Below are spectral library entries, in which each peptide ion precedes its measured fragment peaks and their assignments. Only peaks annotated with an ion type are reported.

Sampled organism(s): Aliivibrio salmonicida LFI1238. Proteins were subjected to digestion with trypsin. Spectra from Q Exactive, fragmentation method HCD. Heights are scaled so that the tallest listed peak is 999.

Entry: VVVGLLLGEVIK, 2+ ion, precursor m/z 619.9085
mz=171.15 int=999 "a2"
mz=199.14 int=792 "b2"
mz=86.10 int=413 "Imm-L/I"
mz=545.33 int=201 "y5"
mz=658.41 int=185 "y6"
mz=941.60 int=174 "y9"
mz=270.18 int=155 "int(VGL)"
mz=771.50 int=151 "y7"
mz=1040.67 int=147 "y10"
mz=147.11 int=105 "y1"
mz=369.25 int=84 "int(VVGL)"
mz=399.22 int=78 "int(LGEV)"
mz=260.20 int=74 "y2"
mz=286.14 int=67 "int(GEV)"
mz=129.10 int=66 "y1-H2O"
mz=284.20 int=66 "int(GLL)"
mz=256.17 int=61 "int(VVG)"
mz=383.26 int=60 "int(VGLL)"
mz=359.26 int=55 "y3"
mz=355.23 int=54 "b4"
mz=130.09 int=48 "y1-NH3"
mz=199.18 int=42 "int(LL-CO)"
mz=341.25 int=42 "y3-H2O"
mz=300.15 int=41 "int(LGE)"
mz=227.18 int=41 "int(LL)"
mz=884.58 int=40 "y8"
mz=157.10 int=37 "int(VG)"
mz=298.21 int=34 "b3"
mz=201.12 int=30 "int(EV-CO)"
mz=187.07 int=29 "int(GE)"
mz=171.11 int=29 "int(GL)"
mz=397.28 int=26 "int(GLLL)"
mz=468.32 int=25 "b5"
mz=102.06 int=24 "Imm-E"
mz=488.31 int=24 "y4"
mz=213.16 int=23 "int(VI)"
mz=413.24 int=23 "int(LLGE)"
mz=242.19 int=22 "y2-H2O"
mz=229.12 int=22 "int(EV)"
mz=185.16 int=21 "int(VI-CO)"
mz=440.32 int=20 "a5"
mz=327.24 int=16 "a4"
mz=143.12 int=16 "int(GL-CO)"
mz=581.41 int=11 "b6"
How sure: 0.99

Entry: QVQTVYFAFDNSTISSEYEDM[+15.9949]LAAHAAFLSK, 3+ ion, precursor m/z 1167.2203
mz=439.23 int=999 "b4-H2O"
mz=311.17 int=997 "int(VQT-H2O)"
mz=339.17 int=965 "b3-NH3"
mz=538.30 int=813 "b5-H2O"
mz=773.43 int=773 "y7"
mz=440.21 int=716 "b4-NH3"
mz=356.19 int=697 "b3"
mz=636.37 int=652 "y6"
mz=844.47 int=617 "y8"
mz=565.33 int=596 "y5"
mz=338.18 int=588 "b3-H2O"
mz=494.30 int=560 "y4"
mz=915.50 int=555 "y9"
mz=1885.87 int=549 "y17"
mz=1821.87 int=485 "y17-CH4SO"
mz=347.23 int=464 "y3"
mz=283.14 int=430 "int(YF-CO)"
mz=457.24 int=414 "b4"
mz=311.14 int=407 "int(YF)"
mz=329.18 int=402 "int(VQT)"
mz=382.18 int=342 "int(YFA)"
mz=701.36 int=324 "b6-H2O"
mz=1582.76 int=315 "y14"
mz=539.28 int=297 "b5-NH3"
mz=1175.63 int=258 "y11"
mz=1290.65 int=251 "y12"
mz=1798.83 int=248 "y16"
mz=1419.69 int=247 "y13"
mz=1518.76 int=247 "y14-CH4SO"
mz=1028.59 int=222 "y10"
mz=1355.69 int=222 "y13-CH4SO"
mz=1111.63 int=217 "y11-CH4SO"
mz=702.35 int=216 "b6-NH3"
mz=919.47 int=203 "b8-H2O"
mz=556.31 int=200 "b5"
mz=1226.66 int=194 "y12-CH4SO"
mz=848.43 int=193 "b7-H2O"
mz=377.15 int=189 "int(FDN)"
mz=1734.84 int=175 "y16-CH4SO"
mz=280.14 int=168 "int(AAH)"
mz=481.21 int=167 "int(FAFD)"
mz=1317.60 int=161 "y24^2"
mz=1999.96 int=159 "y18+i"
mz=332.16 int=156 "int(M[+15.9949]LA)"
mz=263.14 int=148 "int(VY)"
mz=334.14 int=143 "int(AFD)"
mz=364.19 int=142 "int(TVY)"
mz=1711.80 int=137 "y15"
mz=528.31 int=128 "a5"
mz=448.18 int=127 "int(AFDN)"
mz=263.10 int=119 "int(FD)"
mz=1998.96 int=119 "y18"
mz=346.18 int=117 "int(TVY-H2O)"
mz=410.21 int=116 "int(VYF)"
mz=351.18 int=113 "int(AAHA)"
mz=1934.95 int=112 "y18-CH4SO"
mz=492.25 int=112 "int(QTVY)"
How sure: 0.99

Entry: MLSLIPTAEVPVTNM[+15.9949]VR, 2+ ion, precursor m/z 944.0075
mz=1265.69 int=999 "y12-CH4SO"
mz=1329.68 int=816 "y12"
mz=314.15 int=643 "b3-H2O"
mz=427.24 int=554 "b4-H2O"
mz=332.16 int=381 "b3"
mz=832.43 int=354 "y7"
mz=245.13 int=335 "b2"
mz=314.21 int=321 "int(LSL)"
mz=445.25 int=312 "b4"
mz=217.14 int=218 "a2"
mz=296.20 int=216 "int(VPV)"
mz=768.44 int=194 "y7-CH4SO"
mz=201.12 int=168 "int(LS)"
mz=399.19 int=145 "int(PTAE)"
mz=417.25 int=138 "a4"
mz=498.26 int=100 "int(PTAEV)"
mz=867.50 int=74 "y8-CH4SO"
mz=530.34 int=74 "a5"
mz=931.50 int=69 "y8"
mz=173.13 int=69 "int(LS-CO)"
mz=427.29 int=66 "int(LSLI)"
mz=181.10 int=63 "int(PT-H2O)"
mz=558.33 int=58 "b5"
mz=1060.55 int=57 "y9"
mz=996.55 int=54 "y9-CH4SO"
mz=199.11 int=53 "int(PT)"
mz=252.13 int=50 "int(PTA-H2O)"
mz=175.12 int=49 "y1"
mz=171.11 int=44 "int(PT-CO)"
mz=270.14 int=43 "int(PTA)"
mz=1312.67 int=42 "y12-H2O+i"
mz=227.18 int=41 "int(LI)"
mz=540.32 int=40 "b5-H2O"
mz=1131.59 int=39 "y10"
mz=169.13 int=38 "int(VP-CO)"
mz=665.35 int=36 "y12^2"
mz=197.13 int=33 "int(VP)"
mz=1378.77 int=32 "y13-CH4SO"
mz=1232.63 int=31 "y11"
mz=199.18 int=30 "int(LI-CO)"
mz=1311.67 int=29 "y12-H2O"
mz=1442.77 int=29 "y13"
mz=1168.63 int=28 "y11-CH4SO"
mz=1067.59 int=26 "y10-CH4SO"
mz=300.15 int=25 "int(AEV)"
mz=304.17 int=20 "a3"
mz=201.09 int=19 "int(AE)"
mz=173.09 int=18 "int(TA)"
mz=815.40 int=18 "y7-NH3"
mz=636.31 int=16 "y5"
mz=155.08 int=16 "int(TA-H2O)"
mz=572.32 int=16 "y5-CH4SO"
How sure: 0.99

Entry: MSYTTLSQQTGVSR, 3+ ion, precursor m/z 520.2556
mz=418.24 int=999 "y4"
mz=175.12 int=920 "y1"
mz=136.08 int=736 "Imm-Y"
mz=647.35 int=722 "y6"
mz=262.15 int=401 "y2"
mz=191.08 int=338 "a2"
mz=158.09 int=329 "y1-NH3"
mz=219.08 int=274 "b2"
mz=629.34 int=216 "y6-H2O"
mz=862.44 int=209 "y8"
mz=566.23 int=192 "b5-H2O"
mz=364.13 int=179 "b3-H2O"
mz=758.38 int=163 "y7-NH3"
mz=775.40 int=154 "y7"
mz=245.12 int=153 "y2-NH3"
mz=361.22 int=151 "y3"
mz=844.43 int=148 "y8-H2O"
mz=315.17 int=140 "y6-H2O^2"
mz=845.42 int=139 "y8-NH3"
mz=379.20 int=108 "y7-H2O^2"
How sure: 0.99